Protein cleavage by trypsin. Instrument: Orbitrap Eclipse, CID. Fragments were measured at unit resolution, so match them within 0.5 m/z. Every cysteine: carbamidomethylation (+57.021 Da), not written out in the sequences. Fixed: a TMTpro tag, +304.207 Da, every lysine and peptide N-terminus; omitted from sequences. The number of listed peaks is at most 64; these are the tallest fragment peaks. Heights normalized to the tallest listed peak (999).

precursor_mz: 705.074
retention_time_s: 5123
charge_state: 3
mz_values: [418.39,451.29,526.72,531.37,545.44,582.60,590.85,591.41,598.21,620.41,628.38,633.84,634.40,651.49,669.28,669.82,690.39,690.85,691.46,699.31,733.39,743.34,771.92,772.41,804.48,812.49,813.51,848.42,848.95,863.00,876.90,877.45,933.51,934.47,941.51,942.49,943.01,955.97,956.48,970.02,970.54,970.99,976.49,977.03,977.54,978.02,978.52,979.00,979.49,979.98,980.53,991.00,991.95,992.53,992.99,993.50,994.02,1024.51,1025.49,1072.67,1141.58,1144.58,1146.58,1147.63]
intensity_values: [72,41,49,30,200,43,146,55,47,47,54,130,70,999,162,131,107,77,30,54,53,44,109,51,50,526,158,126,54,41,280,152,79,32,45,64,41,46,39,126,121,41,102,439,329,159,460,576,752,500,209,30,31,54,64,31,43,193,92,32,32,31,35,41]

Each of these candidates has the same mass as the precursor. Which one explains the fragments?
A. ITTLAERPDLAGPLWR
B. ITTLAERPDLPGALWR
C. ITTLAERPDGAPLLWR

ITTLAERPDLAGPLWR, option A.

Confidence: very strong, 99%
Fragment annotation: 628.38 y5 | 812.49 y7 +LA | 1024.51 y9 +PD | 590.85 y10++ +R | 690.85 y12++ +AE | 848.42 y15++ +TTL | 418.39 b1 +I | 620.41 b3 +TT | 733.39 b4 +L | 804.48 b5 +A | 933.51 b6 +E | 545.44 b7++ +R | 651.49 b9++ +PD | 771.92 b12++ +LAG | 876.90 b14++ +PL | 970.02 b15++ +W | 1072.67 b7-NH3 | 813.51 y7 13C | 934.47 b6 13C | 1025.49 y9 13C